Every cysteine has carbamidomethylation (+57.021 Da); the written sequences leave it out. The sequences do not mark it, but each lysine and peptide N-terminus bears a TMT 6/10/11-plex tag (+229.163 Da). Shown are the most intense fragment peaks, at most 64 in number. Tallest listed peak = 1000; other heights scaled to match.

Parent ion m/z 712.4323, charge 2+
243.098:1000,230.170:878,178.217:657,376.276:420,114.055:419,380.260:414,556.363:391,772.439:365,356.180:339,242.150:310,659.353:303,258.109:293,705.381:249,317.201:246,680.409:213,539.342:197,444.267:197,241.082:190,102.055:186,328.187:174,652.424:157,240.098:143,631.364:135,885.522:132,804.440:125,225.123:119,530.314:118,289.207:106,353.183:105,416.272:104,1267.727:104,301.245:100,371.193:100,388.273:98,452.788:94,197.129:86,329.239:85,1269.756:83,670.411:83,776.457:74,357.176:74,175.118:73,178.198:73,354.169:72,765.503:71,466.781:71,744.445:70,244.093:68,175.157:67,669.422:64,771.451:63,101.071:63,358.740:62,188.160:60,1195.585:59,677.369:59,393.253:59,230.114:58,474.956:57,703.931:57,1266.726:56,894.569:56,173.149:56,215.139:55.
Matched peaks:
102.055  Imm-E
230.170  intact tag
289.207  a1
317.201  b1
357.176  internal NEL
376.276  y1
388.273  a2
416.272  b2
530.314  b3
539.342  y2
631.364  a4
652.424  y3
659.353  b4
703.931  parent-NH3 2+
744.445  a5
765.503  y4
772.439  b5
885.522  b6
Candidate sequences:
1. SVNELIYK (confident, 99%)
PTMs: only the fixed ones | Elemental formula: C60[13C]8H112N12[15N]2O18 | Calculated monoisotopic mass: 1422.8488 Da | Share of listed intensity explained: 33% | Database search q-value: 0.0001 | Protein: Large ribosomal subunit protein uL30 (Rpl7, P14148) | Residues: 171-178 | Measured neutral mass: 1422.850 Da

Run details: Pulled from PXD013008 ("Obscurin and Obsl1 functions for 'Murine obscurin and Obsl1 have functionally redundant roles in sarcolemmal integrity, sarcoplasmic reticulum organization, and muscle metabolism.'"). Biological source: Mus musculus. Whole muscle lysed, acto-myosin removed by precipitation, trypsin digest, isobaric TMT labelling, pooled and fractionated by high pH reverse phase; nano UPLC C18 on Orbitrap with HCD and EThcD fragmentation. Sample conditions: run type: fraction series; material: tibialis anterior muscle. The enzyme used for digestion was trypsin. Note that the data were acquired on LTQ Orbitrap Elite with HCD fragmentation.